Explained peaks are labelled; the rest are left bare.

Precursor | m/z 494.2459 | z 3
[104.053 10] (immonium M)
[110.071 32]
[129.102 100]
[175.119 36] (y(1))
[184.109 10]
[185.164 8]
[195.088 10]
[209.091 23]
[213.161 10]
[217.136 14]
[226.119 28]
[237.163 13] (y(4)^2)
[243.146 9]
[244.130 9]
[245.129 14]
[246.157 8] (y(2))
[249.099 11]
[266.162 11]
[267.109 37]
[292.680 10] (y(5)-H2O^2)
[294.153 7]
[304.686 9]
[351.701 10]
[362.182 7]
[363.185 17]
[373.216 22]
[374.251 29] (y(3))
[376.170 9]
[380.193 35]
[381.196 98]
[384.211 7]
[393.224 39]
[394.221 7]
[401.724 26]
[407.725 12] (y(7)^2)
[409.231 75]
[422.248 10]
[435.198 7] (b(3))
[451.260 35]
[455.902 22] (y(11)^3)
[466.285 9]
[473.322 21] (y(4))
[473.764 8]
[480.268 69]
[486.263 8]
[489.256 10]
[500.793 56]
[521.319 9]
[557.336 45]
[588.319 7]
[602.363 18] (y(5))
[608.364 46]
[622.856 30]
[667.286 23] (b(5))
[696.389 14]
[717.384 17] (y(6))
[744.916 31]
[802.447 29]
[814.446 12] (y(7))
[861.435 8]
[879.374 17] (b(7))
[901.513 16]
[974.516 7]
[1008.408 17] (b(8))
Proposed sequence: DYRMTPDEVKAR, probability 98%
Mods: none
Calculated mass: 1479.7140 Da
Precursor mass error: +1.3 ppm
Share of listed intensity explained: 19%
Backbone bonds with an ion: 9 of 11
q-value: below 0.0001
Species: Akkermansia muciniphila
Neutral mass: 1479.716 Da
Likely interfering peptide: DKNKPFMLVVGHKAPHR (4+), giving b(2) 244.13, y(3) 409.23, y(4) 480.27, y(5) 608.36, y(7) 802.45, b(7) 861.44, y(8) 901.51, b(8) 974.52

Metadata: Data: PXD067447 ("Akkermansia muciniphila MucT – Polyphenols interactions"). Origin (species): Akkermansia muciniphila ATCC BAA-835. The protease here was trypsin. Instrument used: Orbitrap Exploris 480. Fragmentation used: HCD.